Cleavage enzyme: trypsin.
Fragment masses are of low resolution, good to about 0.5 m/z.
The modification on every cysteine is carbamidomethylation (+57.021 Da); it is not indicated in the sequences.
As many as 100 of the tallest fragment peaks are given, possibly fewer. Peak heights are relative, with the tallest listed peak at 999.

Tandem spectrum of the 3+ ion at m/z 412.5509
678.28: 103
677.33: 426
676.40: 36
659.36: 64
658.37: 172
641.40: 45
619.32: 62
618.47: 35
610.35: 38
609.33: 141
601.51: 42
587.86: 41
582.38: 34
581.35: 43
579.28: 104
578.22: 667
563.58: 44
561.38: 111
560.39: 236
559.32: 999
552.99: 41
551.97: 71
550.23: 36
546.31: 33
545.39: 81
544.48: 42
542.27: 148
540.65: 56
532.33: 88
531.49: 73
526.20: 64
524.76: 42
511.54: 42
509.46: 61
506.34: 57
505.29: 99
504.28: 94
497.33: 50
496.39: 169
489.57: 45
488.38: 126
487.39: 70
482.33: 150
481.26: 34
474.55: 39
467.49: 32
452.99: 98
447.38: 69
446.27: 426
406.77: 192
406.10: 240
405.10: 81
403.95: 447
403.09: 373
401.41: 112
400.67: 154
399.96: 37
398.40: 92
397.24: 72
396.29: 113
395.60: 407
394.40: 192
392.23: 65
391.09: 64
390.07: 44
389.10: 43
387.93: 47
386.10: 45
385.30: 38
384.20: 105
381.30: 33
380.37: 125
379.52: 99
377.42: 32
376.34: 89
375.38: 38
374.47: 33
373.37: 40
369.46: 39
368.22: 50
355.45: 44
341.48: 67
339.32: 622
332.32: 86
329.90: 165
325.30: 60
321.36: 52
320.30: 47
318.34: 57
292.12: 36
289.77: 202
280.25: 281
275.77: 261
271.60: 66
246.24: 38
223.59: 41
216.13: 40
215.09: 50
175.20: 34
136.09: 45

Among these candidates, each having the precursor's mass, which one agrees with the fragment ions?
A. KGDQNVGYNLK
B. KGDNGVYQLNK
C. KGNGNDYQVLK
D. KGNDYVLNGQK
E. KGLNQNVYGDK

KGNDYVLNGQK, listed as D. A count of matched b and y ions gives 7 for A, 4 for B, 6 for C, 16 for D and 7 for E.

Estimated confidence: 0.99
Fragment matches:
136.09  imm. Y
280.25  y5++
289.77  b5++
329.90  y6++
332.32  y3+
339.32  b6++
395.60  b7++
406.77  parent-H2O+++
446.27  y4+
447.38  y4+ iso1
452.99  b8++
542.27  y5-NH3+
545.39  b10++ or y10-H2O++
559.32  y5+
560.39  y5+ iso1
578.22  b5+
579.28  b5+ iso1
658.37  y6+
677.33  b6+
678.28  b6+ iso1